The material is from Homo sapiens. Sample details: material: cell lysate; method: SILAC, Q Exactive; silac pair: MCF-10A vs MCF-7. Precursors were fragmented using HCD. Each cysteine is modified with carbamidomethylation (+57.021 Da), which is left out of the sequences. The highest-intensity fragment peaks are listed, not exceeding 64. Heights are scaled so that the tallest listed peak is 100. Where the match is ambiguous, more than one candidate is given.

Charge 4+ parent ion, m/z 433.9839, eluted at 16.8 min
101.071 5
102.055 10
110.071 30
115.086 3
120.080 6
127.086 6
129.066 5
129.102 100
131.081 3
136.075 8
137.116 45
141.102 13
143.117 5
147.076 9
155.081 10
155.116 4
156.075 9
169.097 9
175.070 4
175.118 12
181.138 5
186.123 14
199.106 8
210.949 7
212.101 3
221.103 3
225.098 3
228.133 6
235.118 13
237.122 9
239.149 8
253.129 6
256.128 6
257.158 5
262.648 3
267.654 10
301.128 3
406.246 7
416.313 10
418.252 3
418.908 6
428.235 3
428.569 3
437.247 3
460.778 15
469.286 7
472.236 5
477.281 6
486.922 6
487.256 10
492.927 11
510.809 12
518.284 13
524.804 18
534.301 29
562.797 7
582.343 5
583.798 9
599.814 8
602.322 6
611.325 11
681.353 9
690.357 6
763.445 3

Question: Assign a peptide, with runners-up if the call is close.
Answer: GKAPGTPHSHTKPYVR
Reliability: 99%
Lower-ranked matches: none

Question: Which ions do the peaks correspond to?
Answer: 175.118 -> y1 | 437.247 -> y3 | 534.301 -> y4 | 267.654 -> y4 2+ | 763.445 -> y6 | 562.797 -> y9 2+ | 611.325 -> y10 2+ | 690.357 -> y12 2+ | 492.927 -> y13 3+ | 186.123 -> b2 | 257.158 -> b3 | 487.256 -> b14 3+ | 602.322 -> y10-H2O 2+ | 681.353 -> y12-H2O 2+ | 169.097 -> b2-NH3 | 239.149 -> b3-H2O | 120.080 -> b3-H2O 2+ | 256.128 -> internal PGT | 110.071 -> H immonium | 136.075 -> Y immonium

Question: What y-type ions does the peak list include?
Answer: y1, y3, y4, y6, y9, y10, y12 and y13.

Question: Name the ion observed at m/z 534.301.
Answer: m/z 534.301 is labelled y4, which refers to the last 4 residues (PYVR), charge 1+.